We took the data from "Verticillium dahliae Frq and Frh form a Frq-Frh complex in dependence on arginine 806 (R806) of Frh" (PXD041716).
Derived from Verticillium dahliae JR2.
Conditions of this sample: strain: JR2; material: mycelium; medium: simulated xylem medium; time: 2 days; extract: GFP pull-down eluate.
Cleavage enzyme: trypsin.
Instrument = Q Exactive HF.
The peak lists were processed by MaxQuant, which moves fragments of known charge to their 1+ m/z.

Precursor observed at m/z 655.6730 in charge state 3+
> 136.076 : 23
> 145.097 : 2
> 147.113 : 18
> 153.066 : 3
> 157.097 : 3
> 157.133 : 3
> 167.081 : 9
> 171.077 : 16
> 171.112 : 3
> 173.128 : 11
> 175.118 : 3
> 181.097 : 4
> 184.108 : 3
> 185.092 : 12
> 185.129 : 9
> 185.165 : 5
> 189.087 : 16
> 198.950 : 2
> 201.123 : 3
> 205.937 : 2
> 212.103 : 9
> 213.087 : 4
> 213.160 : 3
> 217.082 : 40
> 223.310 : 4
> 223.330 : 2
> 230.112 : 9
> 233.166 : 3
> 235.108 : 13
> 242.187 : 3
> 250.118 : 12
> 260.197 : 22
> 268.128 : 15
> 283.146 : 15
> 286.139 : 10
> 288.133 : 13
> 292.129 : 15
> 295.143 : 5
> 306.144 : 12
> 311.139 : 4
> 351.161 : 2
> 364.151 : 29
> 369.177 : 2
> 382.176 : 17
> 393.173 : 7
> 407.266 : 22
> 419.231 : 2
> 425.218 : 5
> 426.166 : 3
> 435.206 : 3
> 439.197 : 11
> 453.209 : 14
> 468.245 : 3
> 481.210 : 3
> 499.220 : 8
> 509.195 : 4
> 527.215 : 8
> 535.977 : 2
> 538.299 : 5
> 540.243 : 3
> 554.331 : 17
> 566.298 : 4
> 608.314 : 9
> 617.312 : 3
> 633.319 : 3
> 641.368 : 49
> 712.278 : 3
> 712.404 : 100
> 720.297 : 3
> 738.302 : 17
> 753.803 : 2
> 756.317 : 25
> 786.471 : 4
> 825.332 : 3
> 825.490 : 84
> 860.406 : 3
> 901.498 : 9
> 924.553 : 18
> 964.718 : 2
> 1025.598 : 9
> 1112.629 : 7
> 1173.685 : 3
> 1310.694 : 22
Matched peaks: imm Y at 136.08; y1+ at 147.11; int. PS-CO at 157.10; int. IA-CO at 157.13; int. PS-H2O at 167.08; int. TV-CO at 173.13; int. PS at 185.09; int. IA at 185.13; int. VI-CO at 185.17; a2+ at 189.09; int. TV at 201.12; int. QT-H2O at 212.10; int. VI at 213.16; b2+ at 217.08; int. QT at 230.11; int. SF at 235.11; y2-H2O+ at 242.19; y2+ at 260.20; int. TPS-H2O at 268.13; int. FY-CO at 283.15; int. TPS at 286.14; int. ASF-H2O at 288.13; int. YQ at 292.13; int. FF at 295.14; int. ASF at 306.14; int. FY at 311.14; b3+ at 364.15; int. SFF at 382.18; y3+ at 407.27; int. IASF at 419.23; int. DFY at 426.17; int. FYQ at 439.20; a4+ at 499.22; b4+ at 527.22; int. FYQT at 540.24; y4+ at 554.33; y5+ at 641.37; y6+ at 712.40; b6-H2O+ at 738.30; b6+ at 756.32; y7+ at 825.49; y8+ at 924.55; y9+ at 1025.60; y10+ at 1112.63
Best match: TDFYQTPSTVIASFFLK (confidence 99%)
Theoretical neutral mass: 1963.9931 Da; Share of listed intensity explained: 80%; Observed mass: 1963.997 Da; Residues the ladder does not order: T1-D2, Q5-T6